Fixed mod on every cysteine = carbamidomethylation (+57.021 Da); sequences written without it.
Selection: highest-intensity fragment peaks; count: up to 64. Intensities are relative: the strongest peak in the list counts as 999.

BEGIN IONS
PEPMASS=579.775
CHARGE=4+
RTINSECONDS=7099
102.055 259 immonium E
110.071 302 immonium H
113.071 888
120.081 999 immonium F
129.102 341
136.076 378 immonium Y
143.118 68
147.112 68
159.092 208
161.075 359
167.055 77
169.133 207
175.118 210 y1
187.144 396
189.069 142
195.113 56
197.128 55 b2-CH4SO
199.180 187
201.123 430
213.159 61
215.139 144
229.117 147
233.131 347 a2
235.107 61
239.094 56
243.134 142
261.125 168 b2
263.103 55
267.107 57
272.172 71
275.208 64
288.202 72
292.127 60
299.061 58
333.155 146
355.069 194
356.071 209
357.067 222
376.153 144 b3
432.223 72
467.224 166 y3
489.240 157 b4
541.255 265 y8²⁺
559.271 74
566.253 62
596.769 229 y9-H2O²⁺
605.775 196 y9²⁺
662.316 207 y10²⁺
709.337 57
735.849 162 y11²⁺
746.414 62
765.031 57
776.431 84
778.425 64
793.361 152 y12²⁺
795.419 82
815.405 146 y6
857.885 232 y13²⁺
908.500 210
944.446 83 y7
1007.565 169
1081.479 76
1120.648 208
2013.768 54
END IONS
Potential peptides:
  M(+15.99)LDLLEDFLEHEGYKYER, 0.99
Modifications: oxidation on M1; Formula: C104H154N24O34S; Theoretical neutral mass: 2315.0780 Da; Share of listed intensity explained: 42%; Cleavages seen: 13 of 17; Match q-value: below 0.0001; From protein: Chromodomain-helicase-DNA-binding protein 4 (Chd4, Q6PDQ2); Protein positions: 1071-1088; Precursor neutral mass: 2315.071 Da; Residues whose order the peaks leave open: M1-L2, G13-K15, Y16-E17

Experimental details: Species: Mus musculus. Recorded for this sample: strain: E14 embryonic stem cells; material: nuclear extract; genotype: endogenous N-terminal FLAG-HA-tagged Kat6b; treatment: FLAG affinity purification, bait KAT6B; extract: anti-FLAG pull-down eluate, in-gel trypsin digest. The protein sample was treated with trypsin for digestion. Acquired on Orbitrap Fusion Lumos with HCD.